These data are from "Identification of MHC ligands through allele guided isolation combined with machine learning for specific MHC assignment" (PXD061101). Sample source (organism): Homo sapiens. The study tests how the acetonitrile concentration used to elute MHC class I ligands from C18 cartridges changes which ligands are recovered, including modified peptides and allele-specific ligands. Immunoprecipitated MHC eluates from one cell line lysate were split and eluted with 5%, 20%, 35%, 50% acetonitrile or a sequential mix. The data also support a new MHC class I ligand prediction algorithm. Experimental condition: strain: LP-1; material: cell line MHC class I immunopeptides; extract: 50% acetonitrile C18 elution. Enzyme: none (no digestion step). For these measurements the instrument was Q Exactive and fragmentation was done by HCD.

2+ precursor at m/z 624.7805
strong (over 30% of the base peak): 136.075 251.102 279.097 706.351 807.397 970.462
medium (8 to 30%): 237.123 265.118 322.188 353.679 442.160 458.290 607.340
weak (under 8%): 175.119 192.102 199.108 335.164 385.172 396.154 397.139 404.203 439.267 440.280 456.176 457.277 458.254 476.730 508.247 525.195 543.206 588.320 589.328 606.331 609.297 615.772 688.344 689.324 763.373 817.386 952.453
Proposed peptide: DYYTPTGEFR (prob. 99%)
Modifications: none | Elemental formula: C57H77N13O19 | Error: +0.5 ppm | Matched intensity: 85% | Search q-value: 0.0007 | Species: Homo sapiens | Precursor neutral mass: 1247.546 Da | Order not shown by the fragments: D1-Y2, G7-E8
Peak annotations:
y1 +R: 175.119
y2 +F: 322.188
y4 +GE: 508.247
y5 +T: 609.297
y6 +P: 706.351
y6^2: 353.679
y7 +T: 807.397
y7^2: 404.203
y8 +Y: 970.462
b2 +DY: 279.097
b3 +Y: 442.160
b4 +T: 543.206
y6-H2O: 688.344
y6-NH3: 689.324
y8-H2O: 952.453
y8-H2O^2: 476.730
b4-H2O: 525.195
a2: 251.102
parent-H2O^2: 615.772
internal TP: 199.108
internal YT-CO: 237.123
internal YT: 265.118
internal PTGE: 385.172
imm Y: 136.075